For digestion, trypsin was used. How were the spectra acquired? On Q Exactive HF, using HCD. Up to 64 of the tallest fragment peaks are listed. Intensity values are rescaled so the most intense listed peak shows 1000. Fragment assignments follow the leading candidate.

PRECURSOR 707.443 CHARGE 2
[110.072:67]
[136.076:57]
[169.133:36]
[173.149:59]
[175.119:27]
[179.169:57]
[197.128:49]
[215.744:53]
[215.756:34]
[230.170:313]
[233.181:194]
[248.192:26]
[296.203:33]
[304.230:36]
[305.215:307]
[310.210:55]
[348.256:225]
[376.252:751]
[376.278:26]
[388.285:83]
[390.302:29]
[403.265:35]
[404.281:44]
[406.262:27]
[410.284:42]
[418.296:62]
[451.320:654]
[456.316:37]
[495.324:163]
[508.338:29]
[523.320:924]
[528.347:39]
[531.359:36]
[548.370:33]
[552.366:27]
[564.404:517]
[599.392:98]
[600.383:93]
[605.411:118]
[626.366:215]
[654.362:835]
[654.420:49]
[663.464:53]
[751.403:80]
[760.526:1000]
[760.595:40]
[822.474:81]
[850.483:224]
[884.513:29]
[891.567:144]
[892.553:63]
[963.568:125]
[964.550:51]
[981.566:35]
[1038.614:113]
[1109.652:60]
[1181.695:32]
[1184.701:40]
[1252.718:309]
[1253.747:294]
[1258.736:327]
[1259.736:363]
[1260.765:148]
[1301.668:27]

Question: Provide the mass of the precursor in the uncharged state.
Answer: 1412.871 Da, where the mass equals 2 times (m/z − 1.00728).

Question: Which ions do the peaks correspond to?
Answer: y1 at 451.320, y2 at 564.404, y4 at 760.526, y5 at 891.567, b1 at 376.252, b2 at 523.320, b3 at 654.362, b5 at 850.483, b6 at 963.568, a1 at 348.256, a2 at 495.324, a3 at 626.366, int PV-CO at 169.133, int PV at 197.128, int PVL at 310.210, cleaved tag at 305.215

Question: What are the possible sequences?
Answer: [TMTpro]-AFMPVLK[TMTpro] [very strong]

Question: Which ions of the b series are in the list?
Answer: b1, b2, b3, b5 and b6.

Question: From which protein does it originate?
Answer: Protein transport protein Sec31A (SEC31A, O94979), residues 1203 to 1209.